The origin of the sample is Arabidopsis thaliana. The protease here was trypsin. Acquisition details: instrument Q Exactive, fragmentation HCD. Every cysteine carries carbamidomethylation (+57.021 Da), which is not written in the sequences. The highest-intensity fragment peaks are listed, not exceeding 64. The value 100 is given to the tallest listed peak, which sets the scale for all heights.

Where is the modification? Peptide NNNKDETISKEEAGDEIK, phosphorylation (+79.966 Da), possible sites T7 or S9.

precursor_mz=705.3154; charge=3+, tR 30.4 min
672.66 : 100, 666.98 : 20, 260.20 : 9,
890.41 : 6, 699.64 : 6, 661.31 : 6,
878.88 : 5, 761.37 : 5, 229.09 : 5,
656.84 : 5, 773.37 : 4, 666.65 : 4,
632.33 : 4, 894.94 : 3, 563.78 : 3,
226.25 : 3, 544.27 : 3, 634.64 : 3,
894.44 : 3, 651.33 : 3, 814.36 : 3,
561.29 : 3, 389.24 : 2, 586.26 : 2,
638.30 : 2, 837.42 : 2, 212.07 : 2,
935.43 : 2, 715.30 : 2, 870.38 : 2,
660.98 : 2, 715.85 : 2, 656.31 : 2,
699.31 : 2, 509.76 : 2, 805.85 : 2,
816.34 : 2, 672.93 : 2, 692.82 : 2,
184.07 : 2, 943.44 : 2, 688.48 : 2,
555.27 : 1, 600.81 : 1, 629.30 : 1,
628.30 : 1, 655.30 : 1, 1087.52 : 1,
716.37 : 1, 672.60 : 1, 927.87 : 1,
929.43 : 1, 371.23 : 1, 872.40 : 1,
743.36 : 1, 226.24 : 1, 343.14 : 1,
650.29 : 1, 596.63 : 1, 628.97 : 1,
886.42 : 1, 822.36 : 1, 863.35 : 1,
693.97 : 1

S9 accounts for b7 at 816.34 and b8 at 929.43, which T7 cannot do. The modification is located at S9, i.e. NNNKDETIS(+79.97)KEEAGDEIK.

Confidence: 99%
Fragment ions: precursor-H3PO4+++ = 672.66; y2 = 260.20; y8 = 890.41; precursor-NH3+++ = 699.64; b16-H3PO4++ = 878.88; y7 = 761.37; b2 = 229.09; y14-H3PO4++ = 773.37; y6 = 632.33; y16-H3PO4++ iso1 = 894.94; b10-H3PO4++ = 563.78; y5-NH3 = 544.27; y16-H3PO4++ = 894.44; y12-H3PO4++ = 651.33; b15-H3PO4++ = 814.36; y5 = 561.29; y3 = 389.24; b5 = 586.26; y15-H3PO4++ = 837.42; b2-NH3 = 212.07; b17-H3PO4++ = 935.43; b6 = 715.30; y13-H3PO4++ = 715.85; precursor-H2O+++ = 699.31; y9++ = 509.76; b7 = 816.34; b12-H3PO4++ = 692.82; y16++ = 943.44; y11-H3PO4++ = 600.81; b11-H3PO4++ = 628.30; y10-H3PO4 = 1087.52; b16++ = 927.87; b8 = 929.43; y3-H2O = 371.23; y8-H2O = 872.40; y7-H2O = 743.36; b3 = 343.14; y14++ = 822.36; b15++ = 863.35